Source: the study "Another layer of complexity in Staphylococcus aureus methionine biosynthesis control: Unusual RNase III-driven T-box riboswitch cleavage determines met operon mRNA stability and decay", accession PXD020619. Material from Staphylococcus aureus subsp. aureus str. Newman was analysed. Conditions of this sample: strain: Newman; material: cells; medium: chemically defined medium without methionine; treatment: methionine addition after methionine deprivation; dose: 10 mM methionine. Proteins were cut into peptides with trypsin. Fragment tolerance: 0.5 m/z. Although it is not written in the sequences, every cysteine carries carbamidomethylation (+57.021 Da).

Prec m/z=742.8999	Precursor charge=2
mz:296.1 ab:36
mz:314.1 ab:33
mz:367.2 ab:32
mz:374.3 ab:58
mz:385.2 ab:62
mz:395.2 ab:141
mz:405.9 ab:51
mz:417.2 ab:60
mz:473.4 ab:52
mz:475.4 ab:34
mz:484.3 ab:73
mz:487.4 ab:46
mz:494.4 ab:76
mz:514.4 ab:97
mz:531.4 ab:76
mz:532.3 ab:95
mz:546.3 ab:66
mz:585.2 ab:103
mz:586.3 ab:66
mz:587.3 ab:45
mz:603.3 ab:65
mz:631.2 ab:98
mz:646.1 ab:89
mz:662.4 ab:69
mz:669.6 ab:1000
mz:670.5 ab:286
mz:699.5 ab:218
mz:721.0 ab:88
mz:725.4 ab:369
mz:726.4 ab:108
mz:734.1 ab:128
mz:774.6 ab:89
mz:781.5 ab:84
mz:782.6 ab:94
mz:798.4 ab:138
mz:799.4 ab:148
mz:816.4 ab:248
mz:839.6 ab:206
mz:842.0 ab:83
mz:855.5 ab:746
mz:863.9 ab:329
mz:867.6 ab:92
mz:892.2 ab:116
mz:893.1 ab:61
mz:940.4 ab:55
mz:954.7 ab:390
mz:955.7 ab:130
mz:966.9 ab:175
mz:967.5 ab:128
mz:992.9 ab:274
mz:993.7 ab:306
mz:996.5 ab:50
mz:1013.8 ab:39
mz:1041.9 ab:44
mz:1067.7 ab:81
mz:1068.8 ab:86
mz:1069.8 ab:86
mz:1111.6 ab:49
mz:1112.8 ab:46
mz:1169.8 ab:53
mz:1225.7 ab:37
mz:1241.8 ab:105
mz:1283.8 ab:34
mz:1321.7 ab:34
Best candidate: NSDTLDGLPVVNLK (0.99)
Modifications: none | Chemical formula: C64H109N17O23 | Calculated monoisotopic mass: 1483.7882 Da | Error: -2.0 ppm | Share of listed intensity explained: 41% | Bond coverage: 10 of 13 | Residues whose order the peaks leave open: N1-S2, P9-V10, L13-K14
Fragment assignments: 374.3 y3, 473.4 y4, 514.4 b5-NH3, 531.4 b5, 585.2 y11++, 646.1 b6, 669.6 y6, 670.5 y6 M+1, 734.1 prec-H2O++, 782.6 y7, 798.4 b8-H2O, 799.4 b8-NH3, 816.4 b8, 839.6 y8, 954.7 y9, 955.7 y9 M+1, 1067.7 y10, 1111.6 b11, 1225.7 b12, 1283.8 y12, 1321.7 b13-NH3